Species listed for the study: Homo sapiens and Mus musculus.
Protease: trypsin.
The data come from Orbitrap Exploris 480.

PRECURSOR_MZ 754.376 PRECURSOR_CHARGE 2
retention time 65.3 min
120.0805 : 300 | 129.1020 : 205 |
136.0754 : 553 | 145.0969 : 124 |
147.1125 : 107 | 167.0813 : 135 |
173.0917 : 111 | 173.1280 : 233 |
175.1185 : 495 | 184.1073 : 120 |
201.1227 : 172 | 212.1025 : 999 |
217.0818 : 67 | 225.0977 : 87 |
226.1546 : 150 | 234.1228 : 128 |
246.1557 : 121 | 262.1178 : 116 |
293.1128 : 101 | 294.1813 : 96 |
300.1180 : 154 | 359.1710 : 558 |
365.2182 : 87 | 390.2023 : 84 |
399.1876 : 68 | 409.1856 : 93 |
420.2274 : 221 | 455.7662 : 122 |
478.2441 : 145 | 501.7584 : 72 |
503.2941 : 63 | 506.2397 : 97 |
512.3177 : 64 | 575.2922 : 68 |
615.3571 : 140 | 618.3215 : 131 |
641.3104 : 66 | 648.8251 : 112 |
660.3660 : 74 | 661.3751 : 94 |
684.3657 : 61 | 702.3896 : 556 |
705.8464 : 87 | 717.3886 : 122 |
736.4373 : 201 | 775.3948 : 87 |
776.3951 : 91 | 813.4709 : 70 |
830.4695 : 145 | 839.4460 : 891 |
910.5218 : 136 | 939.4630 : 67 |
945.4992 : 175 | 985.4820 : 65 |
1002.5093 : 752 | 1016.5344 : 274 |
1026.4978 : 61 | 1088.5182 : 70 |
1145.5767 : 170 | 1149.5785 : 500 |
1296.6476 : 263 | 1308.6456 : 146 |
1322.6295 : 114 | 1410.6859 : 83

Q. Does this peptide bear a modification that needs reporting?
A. No, none.

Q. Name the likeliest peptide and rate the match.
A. PNFFYHSNQVVR
Chance of being right: 0.99

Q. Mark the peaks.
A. 175.1185 -> y1, 615.3571 -> y5, 702.3896 -> y6, 839.4460 -> y7, 420.2274 -> y7++, 1002.5093 -> y8, 501.7584 -> y8++, 1149.5785 -> y9, 575.2922 -> y9++, 1296.6476 -> y10, 648.8251 -> y10++, 1410.6859 -> y11, 705.8464 -> y11++, 212.1025 -> b2, 359.1710 -> b3, 506.2397 -> b4, 985.4820 -> y8-NH3, 184.1073 -> a2, 478.2441 -> a4, 225.0977 -> internal HS, 234.1228 -> internal NF-CO, 262.1178 -> internal NF, 409.1856 -> internal NFF, 120.0805 -> imm(F), 136.0754 -> imm(Y)